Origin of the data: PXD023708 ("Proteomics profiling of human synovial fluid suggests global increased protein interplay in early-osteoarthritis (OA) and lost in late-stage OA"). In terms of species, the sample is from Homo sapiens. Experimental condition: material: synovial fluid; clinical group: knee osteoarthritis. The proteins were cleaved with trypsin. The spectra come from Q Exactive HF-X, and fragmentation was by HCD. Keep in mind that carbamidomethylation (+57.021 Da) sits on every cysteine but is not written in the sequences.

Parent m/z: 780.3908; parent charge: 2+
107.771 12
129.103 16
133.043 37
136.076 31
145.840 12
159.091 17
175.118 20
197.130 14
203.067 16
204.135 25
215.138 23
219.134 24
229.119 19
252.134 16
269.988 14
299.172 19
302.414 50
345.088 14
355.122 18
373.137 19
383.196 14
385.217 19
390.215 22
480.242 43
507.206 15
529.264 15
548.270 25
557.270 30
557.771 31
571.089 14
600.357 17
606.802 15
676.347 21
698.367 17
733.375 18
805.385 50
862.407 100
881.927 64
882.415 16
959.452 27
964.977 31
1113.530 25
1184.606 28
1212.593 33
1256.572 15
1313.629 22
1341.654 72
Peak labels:
  219.13 y2
  698.37 y7
  385.22 b3
  676.35 b5
  805.39 b6
  862.41 b7
  959.45 b8
  1113.53 b10
  557.27 b10(2+)
  1212.59 b11
  606.80 b11(2+)
  1341.65 b12
  548.27 b10-H2O(2+)
  1184.61 a11
  229.12 int LD
  252.13 int GPP
  480.24 int PPGVE
  136.08 Imm-Y
  557.77 b10(2+) iso1
Likeliest peptide: RLDYQEGPPGVEIS (prob. 0.99)
Theoretical neutral mass: 1558.7627 Da
Precursor mass error: +2.8 ppm
Explained intensity: 51%
Bonds covered: 8 of 13
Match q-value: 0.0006
Source protein: Inter-alpha-trypsin inhibitor heavy chain H4 (ITIH4, Q14624)
Protein positions: 911-924
Neutral mass: 1558.767 Da
Termini: one end was not made by the enzyme